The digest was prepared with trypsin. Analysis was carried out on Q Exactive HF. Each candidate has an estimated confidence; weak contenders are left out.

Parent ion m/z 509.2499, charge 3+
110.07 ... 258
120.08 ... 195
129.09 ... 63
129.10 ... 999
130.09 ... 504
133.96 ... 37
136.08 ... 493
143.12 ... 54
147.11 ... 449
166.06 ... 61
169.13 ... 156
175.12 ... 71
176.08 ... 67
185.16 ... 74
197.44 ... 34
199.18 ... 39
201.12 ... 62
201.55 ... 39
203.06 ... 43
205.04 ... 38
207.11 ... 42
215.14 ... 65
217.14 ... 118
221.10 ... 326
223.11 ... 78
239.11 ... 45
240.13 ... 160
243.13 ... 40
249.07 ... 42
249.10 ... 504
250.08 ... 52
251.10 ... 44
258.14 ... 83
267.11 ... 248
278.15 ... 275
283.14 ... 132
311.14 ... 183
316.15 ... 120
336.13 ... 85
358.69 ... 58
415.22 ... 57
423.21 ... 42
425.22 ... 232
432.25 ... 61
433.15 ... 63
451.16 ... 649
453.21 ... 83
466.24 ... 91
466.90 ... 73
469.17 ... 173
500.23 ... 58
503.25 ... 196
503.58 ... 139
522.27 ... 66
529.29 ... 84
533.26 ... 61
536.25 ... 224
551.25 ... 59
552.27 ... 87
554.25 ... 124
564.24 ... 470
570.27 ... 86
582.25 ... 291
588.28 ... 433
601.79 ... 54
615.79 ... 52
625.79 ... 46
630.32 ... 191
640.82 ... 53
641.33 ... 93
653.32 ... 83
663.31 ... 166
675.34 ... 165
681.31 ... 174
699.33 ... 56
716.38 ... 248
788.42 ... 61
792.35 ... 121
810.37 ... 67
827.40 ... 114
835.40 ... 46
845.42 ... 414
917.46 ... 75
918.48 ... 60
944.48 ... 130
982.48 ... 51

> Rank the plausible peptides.
EHSDLVEKYFMK
Estimated probability: 99%

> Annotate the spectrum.
129.10 → y1-H2O
451.16 → b4-H2O
130.09 → y1-NH3
249.10 → b2-H2O
136.08 → Y immonium
564.24 → b5-H2O
147.11 → y1
588.28 → y4
845.42 → y6
582.25 → b5
278.15 → y2
110.07 → H immonium
267.11 → b2
716.38 → y5
425.22 → y3
503.25 → p-H2O+++
120.08 → F immonium
630.32 → y10++
311.14 → int YF
681.31 → b6
469.17 → b4
663.31 → b6-H2O
240.13 → int EK-H2O
503.58 → p-NH3+++
283.14 → int YF-CO
944.48 → y7
554.25 → a5
792.35 → b7-H2O
316.15 → int SDL
827.40 → y6-H2O
466.24 → y11+++
570.27 → y4-H2O
336.13 → b3-H2O
529.29 → y8++
453.21 → int HSDL
653.32 → a6
258.14 → int EK
551.25 → b9++
358.69 → y5++
415.22 → int SDLV
615.79 → b10-H2O++
239.11 → a2
203.06 → int SD
423.21 → y6++